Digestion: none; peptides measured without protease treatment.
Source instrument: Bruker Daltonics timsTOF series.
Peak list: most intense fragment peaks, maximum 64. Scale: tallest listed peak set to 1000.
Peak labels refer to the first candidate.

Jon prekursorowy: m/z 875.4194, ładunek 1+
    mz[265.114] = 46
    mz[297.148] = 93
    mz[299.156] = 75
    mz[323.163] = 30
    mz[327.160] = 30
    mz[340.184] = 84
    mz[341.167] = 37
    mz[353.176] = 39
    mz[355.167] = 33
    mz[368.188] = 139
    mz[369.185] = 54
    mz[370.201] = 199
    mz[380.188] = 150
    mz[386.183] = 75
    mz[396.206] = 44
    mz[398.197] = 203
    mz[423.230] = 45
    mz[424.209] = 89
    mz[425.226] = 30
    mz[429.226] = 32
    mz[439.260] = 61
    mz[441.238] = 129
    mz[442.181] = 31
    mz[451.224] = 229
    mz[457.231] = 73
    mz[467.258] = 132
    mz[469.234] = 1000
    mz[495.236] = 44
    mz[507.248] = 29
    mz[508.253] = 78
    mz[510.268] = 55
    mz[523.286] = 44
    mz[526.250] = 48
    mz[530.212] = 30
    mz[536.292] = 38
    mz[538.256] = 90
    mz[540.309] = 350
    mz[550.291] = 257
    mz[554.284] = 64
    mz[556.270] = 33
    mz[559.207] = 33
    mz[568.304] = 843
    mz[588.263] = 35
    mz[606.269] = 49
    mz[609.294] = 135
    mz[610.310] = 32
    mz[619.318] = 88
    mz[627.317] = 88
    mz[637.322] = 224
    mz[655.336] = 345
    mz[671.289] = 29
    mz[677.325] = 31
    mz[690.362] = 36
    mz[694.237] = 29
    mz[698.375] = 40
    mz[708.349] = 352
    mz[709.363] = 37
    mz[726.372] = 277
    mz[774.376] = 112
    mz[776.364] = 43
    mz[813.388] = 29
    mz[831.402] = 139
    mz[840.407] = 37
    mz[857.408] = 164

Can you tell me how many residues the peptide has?
It contains 10 residues.

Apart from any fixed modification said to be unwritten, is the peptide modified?
Modifications to report: none.

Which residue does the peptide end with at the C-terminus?
M (methionine).

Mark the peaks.
469.234 is b6 | 568.304 is b7 | 708.349 is b9-H2O | 540.309 is a7 | 655.336 is b8 | 726.372 is b9 | 550.291 is b7-H2O | 451.224 is b6-H2O | 637.322 is b8-H2O | 398.197 is b5 | 370.201 is a5 | 857.408 is prec-H2O | 380.188 is b5-H2O | 368.188 is internal-PAGAA | 467.258 is internal-PAGAAV | 441.238 is a6 | 774.376 is y9 | 297.148 is internal-PAGA | 369.185 is internal-PAGAA+i | 698.375 is a9 | 709.363 is b9-H2O+i | 588.263 is y7-H2O | 677.325 is y8 | 327.160 is b4

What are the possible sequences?
1) TPAGAAVSAM - 0.99

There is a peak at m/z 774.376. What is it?
Identity of m/z 774.376: y9 - the last 9 residues (PAGAAVSAM), charge 1+.

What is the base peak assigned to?
Assignment for m/z 469.234: b6, i.e. the first 6 residues (TPAGAA), charge 1+.